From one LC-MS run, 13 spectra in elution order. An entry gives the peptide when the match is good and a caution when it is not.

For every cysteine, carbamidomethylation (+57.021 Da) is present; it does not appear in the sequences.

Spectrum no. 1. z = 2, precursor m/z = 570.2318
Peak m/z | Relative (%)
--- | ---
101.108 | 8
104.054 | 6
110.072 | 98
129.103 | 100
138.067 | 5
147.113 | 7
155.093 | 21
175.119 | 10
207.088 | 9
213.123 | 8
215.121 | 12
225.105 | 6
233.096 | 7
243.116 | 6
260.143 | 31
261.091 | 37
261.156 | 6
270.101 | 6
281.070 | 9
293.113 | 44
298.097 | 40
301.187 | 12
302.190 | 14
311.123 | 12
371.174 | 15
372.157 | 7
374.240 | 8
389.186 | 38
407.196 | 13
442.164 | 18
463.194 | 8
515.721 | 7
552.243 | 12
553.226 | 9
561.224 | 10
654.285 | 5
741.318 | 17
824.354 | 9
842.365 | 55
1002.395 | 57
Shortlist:
#1 HCTSSSW(diox)SR, probable
PTMs: dioxidation on W7
Order taken from the database: S5-S8
Fragment ions:
* 110.072 = imm H
* 175.119 = y1
* 270.101 = a2
* 298.097 = b2
* 463.194 = y3-NH3
* 561.224 = precursor-H2O++
* 654.285 = y5
* 741.318 = y6
* 824.354 = y7-H2O
* 842.365 = y7
* 1002.395 = y8

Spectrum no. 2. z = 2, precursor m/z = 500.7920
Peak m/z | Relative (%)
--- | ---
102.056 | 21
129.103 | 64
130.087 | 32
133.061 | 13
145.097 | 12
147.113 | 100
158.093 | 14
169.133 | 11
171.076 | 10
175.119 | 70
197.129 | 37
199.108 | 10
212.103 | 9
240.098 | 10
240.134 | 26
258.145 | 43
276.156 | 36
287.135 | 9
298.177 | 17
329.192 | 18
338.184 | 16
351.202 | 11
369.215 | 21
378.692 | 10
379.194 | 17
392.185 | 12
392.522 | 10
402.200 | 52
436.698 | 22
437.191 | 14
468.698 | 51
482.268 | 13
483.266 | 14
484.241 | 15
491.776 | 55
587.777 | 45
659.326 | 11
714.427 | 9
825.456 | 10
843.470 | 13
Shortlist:
#1 REAVVQAAR with an M+1 precursor, possible
Fragment ions:
* 102.056 = imm E
* 158.093 = y1-NH3
* 175.119 = y1
* 329.192 = a3
* 491.776 = precursor-NH3++
* 714.427 = y7
* 825.456 = b8
* 843.470 = y8

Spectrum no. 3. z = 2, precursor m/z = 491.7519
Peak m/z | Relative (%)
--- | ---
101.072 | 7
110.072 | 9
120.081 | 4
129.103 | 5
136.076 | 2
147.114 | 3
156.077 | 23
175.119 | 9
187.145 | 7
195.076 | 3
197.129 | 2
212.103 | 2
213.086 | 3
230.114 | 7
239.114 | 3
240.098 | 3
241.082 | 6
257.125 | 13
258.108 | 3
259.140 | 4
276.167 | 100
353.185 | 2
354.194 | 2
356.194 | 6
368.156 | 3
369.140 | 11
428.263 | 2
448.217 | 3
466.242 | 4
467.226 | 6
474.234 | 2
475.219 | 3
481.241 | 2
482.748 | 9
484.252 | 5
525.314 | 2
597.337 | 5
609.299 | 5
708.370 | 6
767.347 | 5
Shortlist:
#1 QEQIQVTH, confident
PTMs: none
Termini: one end was not made by the enzyme
Order taken from the database: Q1-E2
Fragment ions:
* 101.072 = a1
* 110.072 = imm H
* 156.077 = y1
* 230.114 = a2
* 239.114 = y2-H2O
* 240.098 = b2-H2O
* 241.082 = b2-NH3
* 257.125 = y2
* 258.108 = b2
* 354.194 = y6-H2O++
* 356.194 = y3
* 368.156 = b3-H2O
* 369.140 = b3-NH3
* 466.242 = y4-H2O
* 467.226 = y4-NH3
* 481.241 = b4-H2O
* 482.748 = precursor-H2O++
* 484.252 = y4
* 597.337 = y5
* 609.299 = b5-H2O
* 708.370 = b6-H2O

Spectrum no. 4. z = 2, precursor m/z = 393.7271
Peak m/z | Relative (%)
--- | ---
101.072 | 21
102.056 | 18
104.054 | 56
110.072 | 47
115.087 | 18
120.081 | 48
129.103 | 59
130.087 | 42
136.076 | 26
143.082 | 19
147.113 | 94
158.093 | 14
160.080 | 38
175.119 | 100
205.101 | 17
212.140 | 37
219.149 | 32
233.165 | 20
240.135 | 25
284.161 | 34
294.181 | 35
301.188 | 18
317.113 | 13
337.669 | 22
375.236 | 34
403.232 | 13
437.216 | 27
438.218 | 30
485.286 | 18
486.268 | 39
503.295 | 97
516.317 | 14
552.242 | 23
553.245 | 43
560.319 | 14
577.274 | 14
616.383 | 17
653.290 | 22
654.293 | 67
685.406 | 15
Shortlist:
#1 TS(-h2o)IQSLR, likely
#2 T(-h2o)SIQSLR, unlikely
The fragments leave the site open.
Fragment ions (top candidate):
* 101.072 = imm Q
* 143.082 = a2
* 158.093 = y1-NH3
* 175.119 = y1
* 284.161 = b3
* 375.236 = y3
* 485.286 = y4-H2O
* 486.268 = y4-NH3
* 503.295 = y4
* 616.383 = y5
* 685.406 = y6

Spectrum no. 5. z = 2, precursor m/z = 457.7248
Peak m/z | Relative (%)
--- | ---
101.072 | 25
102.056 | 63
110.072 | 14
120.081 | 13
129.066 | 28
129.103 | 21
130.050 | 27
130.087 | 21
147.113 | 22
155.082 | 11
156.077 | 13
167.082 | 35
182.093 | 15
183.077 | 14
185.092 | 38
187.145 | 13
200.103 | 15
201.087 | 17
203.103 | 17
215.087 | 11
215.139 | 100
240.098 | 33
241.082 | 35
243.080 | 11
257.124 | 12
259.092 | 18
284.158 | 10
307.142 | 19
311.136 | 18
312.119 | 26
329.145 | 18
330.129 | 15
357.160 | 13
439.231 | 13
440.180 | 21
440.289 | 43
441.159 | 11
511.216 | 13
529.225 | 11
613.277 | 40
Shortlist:
#1 TTVPCVTH, confident
PTMs: only the fixed ones
Termini: one end was not made by the enzyme
Order taken from the database: P4-V6
Fragment ions:
* 110.072 = imm H
* 156.077 = y1
* 185.092 = b2-H2O
* 203.103 = b2
* 257.124 = y2
* 284.158 = b3-H2O
* 307.142 = y5++
* 613.277 = y5

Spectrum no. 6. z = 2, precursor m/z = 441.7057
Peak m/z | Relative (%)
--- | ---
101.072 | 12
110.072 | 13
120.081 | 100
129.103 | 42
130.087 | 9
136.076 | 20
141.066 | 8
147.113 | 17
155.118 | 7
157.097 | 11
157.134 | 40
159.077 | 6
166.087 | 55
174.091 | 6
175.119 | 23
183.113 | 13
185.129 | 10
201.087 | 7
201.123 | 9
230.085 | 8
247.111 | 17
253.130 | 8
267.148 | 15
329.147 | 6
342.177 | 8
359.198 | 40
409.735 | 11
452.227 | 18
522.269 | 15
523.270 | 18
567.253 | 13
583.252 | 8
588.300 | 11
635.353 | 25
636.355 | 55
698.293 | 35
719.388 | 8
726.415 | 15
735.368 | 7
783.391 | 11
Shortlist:
#1 ADLAW(diox)M(ox)K, unlikely
#2 ALDAW(diox)M(ox)K, unlikely
The order of two neighbouring residues is in doubt.
Fragment ions (top candidate):
* 129.103 = y1-H2O
* 130.087 = y1-NH3
* 147.113 = y1
* 159.077 = a2
* 583.252 = y4

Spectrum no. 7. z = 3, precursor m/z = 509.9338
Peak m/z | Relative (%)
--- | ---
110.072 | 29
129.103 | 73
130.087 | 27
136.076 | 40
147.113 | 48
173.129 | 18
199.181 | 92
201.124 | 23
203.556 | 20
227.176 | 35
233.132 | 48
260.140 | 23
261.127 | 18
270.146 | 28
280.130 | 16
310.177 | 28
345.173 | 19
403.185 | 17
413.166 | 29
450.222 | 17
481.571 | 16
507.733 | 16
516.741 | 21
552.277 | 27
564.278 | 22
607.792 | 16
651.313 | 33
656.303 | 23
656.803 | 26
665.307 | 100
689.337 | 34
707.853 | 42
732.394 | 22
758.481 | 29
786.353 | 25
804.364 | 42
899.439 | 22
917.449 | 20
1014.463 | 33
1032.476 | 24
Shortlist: no confident match

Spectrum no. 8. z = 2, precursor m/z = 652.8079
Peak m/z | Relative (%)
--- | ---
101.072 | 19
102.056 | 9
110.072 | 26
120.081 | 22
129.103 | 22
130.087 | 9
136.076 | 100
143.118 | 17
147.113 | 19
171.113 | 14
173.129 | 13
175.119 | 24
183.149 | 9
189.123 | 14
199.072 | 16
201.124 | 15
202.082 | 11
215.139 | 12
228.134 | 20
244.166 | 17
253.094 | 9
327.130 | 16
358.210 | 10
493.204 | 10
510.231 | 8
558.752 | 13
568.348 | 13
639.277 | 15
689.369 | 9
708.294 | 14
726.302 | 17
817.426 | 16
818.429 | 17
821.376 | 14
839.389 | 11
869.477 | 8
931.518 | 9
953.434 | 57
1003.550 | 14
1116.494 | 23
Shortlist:
#1 DHSVAESLNYVA, confident
PTMs: none
Termini: one end was not made by the enzyme
Order taken from the database: D1-H2, S3-A5, V11-A12
Fragment ions:
* 102.056 = imm E
* 110.072 = imm H
* 136.076 = imm Y
* 171.113 = y2-H2O
* 173.129 = internal SL-CO
* 189.123 = y2
* 201.124 = internal SL
* 228.134 = internal LN
* 253.094 = b2
* 510.231 = b5
* 558.752 = b10++
* 639.277 = b6
* 708.294 = b7-H2O
* 726.302 = b7
* 821.376 = b8-H2O
* 839.389 = b8
* 953.434 = b9
* 1116.494 = b10

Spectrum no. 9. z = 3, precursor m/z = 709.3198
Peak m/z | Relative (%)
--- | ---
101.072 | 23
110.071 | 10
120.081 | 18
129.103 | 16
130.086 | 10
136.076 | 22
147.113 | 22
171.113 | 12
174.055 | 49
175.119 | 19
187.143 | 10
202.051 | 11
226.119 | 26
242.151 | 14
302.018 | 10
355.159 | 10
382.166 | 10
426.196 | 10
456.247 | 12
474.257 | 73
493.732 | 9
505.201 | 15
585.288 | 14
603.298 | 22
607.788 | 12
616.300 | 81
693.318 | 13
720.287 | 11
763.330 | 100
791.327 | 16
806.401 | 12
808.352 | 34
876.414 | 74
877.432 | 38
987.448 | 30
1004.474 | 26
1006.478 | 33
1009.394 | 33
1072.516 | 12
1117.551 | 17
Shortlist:
#1 IGGSEEM(ox)AW(diox)LQICEPTEK, probable
PTMs: oxidation on M7 and dioxidation on W9
Order taken from the database: I1-G2, G3-M7, P15-E17
Fragment ions:
* 101.072 = imm Q
* 129.103 = y1-H2O
* 130.086 = y1-NH3
* 147.113 = y1
* 171.113 = b2
* 242.151 = internal LQ
* 382.166 = y6++
* 426.196 = b5-H2O
* 456.247 = y4-H2O
* 474.257 = y4
* 493.732 = y8-H2O++
* 585.288 = y5-H2O
* 603.298 = y5
* 720.287 = b7
* 763.330 = y6
* 791.327 = b8
* 876.414 = y7
* 987.448 = y8-NH3
* 1004.474 = y8
* 1009.394 = b9
* 1117.551 = y9

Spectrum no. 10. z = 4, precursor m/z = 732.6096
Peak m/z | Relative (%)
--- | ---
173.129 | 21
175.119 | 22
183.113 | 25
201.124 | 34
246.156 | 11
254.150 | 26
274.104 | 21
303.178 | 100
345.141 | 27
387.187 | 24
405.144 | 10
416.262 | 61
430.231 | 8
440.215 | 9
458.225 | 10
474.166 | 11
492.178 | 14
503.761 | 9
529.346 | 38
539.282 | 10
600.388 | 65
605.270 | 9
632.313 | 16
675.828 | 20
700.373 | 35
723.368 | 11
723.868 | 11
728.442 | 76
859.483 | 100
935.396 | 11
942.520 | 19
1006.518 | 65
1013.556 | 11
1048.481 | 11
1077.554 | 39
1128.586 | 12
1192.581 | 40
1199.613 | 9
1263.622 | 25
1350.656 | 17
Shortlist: unassigned

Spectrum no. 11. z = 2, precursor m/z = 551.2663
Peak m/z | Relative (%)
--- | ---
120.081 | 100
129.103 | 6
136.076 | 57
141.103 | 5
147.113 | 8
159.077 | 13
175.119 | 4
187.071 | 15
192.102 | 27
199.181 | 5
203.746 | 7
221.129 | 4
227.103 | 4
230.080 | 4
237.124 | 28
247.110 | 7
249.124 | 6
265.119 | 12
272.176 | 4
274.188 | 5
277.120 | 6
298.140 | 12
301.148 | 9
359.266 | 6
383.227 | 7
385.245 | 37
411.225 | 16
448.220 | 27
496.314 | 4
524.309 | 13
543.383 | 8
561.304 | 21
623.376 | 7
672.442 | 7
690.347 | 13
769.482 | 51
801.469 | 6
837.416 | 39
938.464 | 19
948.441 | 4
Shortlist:
#1 YTFEIFD(-h2o)GK, probable
PTMs: dehydration on D7
Order taken from the database: D7-G8
Fragment ions:
* 120.081 = imm F
* 129.103 = y1-H2O
* 136.076 = imm Y
* 147.113 = y1
* 221.129 = internal TF-CO
* 237.124 = a2
* 247.110 = b2-H2O
* 249.124 = internal TF
* 265.119 = b2
* 277.120 = internal FE
* 301.148 = y3
* 448.220 = y4
* 561.304 = y5
* 690.347 = y6
* 837.416 = y7
* 938.464 = y8

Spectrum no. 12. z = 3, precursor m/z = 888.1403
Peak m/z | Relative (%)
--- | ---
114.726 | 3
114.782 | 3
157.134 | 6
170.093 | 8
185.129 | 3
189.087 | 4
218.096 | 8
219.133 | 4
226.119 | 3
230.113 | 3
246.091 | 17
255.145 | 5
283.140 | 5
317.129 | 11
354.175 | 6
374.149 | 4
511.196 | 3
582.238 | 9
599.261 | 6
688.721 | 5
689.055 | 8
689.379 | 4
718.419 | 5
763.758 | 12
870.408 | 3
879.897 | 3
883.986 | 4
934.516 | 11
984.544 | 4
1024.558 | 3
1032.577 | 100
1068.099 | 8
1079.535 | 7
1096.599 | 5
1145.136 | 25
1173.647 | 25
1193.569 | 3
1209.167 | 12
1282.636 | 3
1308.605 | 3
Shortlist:
#1 NMAGPGAPVTTTEPVTVQEILQRPR, probable
PTMs: none
Termini: one end was not made by the enzyme
Order taken from the database: N1-M2, P8-V9, T11-E13, P14-R25
Fragment ions:
* 218.096 = a2
* 226.119 = internal AGP
* 246.091 = b2
* 255.145 = y2-NH3
* 283.140 = internal AGPG
* 317.129 = b3
* 374.149 = b4
* 511.196 = b6-NH3
* 582.238 = b7-NH3
* 599.261 = b7
* 718.419 = y12++
* 883.986 = y15++
* 934.516 = y16++
* 1032.577 = y18++
* 1068.099 = y19++
* 1096.599 = y20++
* 1145.136 = y21++
* 1173.647 = y22++
* 1209.167 = y23++

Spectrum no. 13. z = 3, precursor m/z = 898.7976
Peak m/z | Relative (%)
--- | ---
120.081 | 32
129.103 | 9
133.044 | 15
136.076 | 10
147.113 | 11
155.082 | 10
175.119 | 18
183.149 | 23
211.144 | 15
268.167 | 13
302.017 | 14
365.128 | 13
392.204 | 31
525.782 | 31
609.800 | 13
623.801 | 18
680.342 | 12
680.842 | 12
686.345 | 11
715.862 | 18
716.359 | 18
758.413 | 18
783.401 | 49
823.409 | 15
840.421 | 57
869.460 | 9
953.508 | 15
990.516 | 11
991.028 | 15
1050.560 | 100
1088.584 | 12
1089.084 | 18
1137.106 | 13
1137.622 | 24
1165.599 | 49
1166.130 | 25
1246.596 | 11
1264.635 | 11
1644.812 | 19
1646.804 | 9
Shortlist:
#1 FGCGPPVEIGPILAVDPLGPPTSPER and a sodium ion in place of a proton (+21.982 Da), position not fixed by the fragments, probable
Fragment ions:
* 120.081 = imm F
* 133.044 = imm C(cam)
* 155.082 = internal GP
* 175.119 = y1
* 183.149 = internal PI-CO
* 211.144 = internal PI
* 268.167 = internal IGP
* 365.128 = b3
* 392.204 = y7++
* 525.782 = y10++
* 686.345 = y6
* 783.401 = y7
* 840.421 = y8
* 953.508 = y9
* 990.516 = y19++
* 1050.560 = y10
* 1088.584 = y21++
* 1089.084 = y21++ isotope
* 1137.106 = y22++
* 1165.599 = y11
* 1246.596 = b12
* 1644.812 = b16

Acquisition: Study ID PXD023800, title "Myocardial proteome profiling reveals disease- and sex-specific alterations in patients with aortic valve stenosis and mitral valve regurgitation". The sample was taken from Homo sapiens. Sample details: run type: pooled QC; method: Q Exactive HF-X, label-free data-dependent acquisition, unfractionated. Digestion protease: trypsin. Fragmentation by HCD.